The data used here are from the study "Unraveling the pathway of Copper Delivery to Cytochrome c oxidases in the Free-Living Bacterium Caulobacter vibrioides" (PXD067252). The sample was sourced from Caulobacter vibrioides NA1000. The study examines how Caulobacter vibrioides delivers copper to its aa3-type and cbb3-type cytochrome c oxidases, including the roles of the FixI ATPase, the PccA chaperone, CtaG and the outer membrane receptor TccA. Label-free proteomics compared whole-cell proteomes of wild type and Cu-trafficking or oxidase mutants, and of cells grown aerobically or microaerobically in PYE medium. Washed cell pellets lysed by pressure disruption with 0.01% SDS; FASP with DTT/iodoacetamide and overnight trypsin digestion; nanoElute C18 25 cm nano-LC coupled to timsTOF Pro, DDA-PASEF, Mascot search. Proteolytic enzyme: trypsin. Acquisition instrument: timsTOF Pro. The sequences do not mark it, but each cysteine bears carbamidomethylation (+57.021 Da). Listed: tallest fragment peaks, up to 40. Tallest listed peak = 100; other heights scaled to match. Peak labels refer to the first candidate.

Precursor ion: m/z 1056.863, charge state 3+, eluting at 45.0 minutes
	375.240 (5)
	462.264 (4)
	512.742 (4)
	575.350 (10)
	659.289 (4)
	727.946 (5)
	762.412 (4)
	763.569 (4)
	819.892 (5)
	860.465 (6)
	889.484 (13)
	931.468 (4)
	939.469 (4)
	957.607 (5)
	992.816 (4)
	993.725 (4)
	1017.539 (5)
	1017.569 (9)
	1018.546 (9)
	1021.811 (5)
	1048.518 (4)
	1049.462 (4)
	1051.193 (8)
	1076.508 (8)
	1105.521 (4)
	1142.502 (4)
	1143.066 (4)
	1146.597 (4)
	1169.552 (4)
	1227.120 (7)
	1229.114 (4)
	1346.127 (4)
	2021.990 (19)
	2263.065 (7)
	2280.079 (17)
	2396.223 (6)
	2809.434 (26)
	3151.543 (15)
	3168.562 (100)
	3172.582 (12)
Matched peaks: y3 = 375.240, y4 = 462.264, y5 = 575.350, y8 = 889.484, y10 = 1017.539, precursor-NH3^3 = 1051.193, b18^2 = 1076.508, y11 = 1146.597, b20-NH3 = 2263.065, b20 = 2280.079, precursor = 3168.562
Top candidate: ELKLEQDPYFNPYLSNAEGAGAWLSTVR (prob. 60%); another sequence or form (prob. 40%)
Observed mass: 3167.567 Da